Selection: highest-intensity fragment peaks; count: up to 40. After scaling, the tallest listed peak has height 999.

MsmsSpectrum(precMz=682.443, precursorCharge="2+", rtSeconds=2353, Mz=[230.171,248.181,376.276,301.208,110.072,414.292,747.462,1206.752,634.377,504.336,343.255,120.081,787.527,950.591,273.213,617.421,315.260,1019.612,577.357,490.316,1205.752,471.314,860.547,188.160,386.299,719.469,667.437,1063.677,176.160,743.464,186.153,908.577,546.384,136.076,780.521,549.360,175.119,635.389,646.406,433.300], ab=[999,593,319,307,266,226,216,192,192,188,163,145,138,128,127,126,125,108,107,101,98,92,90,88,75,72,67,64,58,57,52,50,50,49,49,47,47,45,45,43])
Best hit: [+229.1629]-ALYGLIQK[+229.1629]
Confidence: 0.99
Matched intensity: 58%
Bond coverage: 7 of 7
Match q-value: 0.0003
Protein's organism: Homo sapiens
Measured neutral mass: 1362.871 Da
Residues the ladder does not order: none
Annotated peaks: imm(Y) 136.08 | tag ion 230.17 | a1 273.21 | b1 301.21 | y1 376.28 | a2 386.30 | b2 414.29 | y2 504.34 | a3 549.36 | b3 577.36 | y3 617.42 | b4 634.38 | a5 719.47 | b5 747.46 | y5 787.53 | b6 860.55 | y6 950.59 | y7 1063.68
Likely co-fragmented peptide: [+229.1629]-LQPVLQPLPSPGVGGK[+229.1629] (3+), giving y2 433.30 | b2 471.31 | y3 490.32 | y5 646.41 | b4 667.44 | y6 743.46 | b5 780.52 | b6 908.58

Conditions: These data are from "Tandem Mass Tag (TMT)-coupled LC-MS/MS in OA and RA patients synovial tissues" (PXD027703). Sample: Homo sapiens. The sample: run type: fraction series; material: synovial tissue; mixed groups: rheumatoid arthritis pools and osteoarthritis pools; extract: high pH reversed-phase peptide fraction. The proteins had been digested by trypsin. Recorded with HCD fragmentation (instrument: Q Exactive).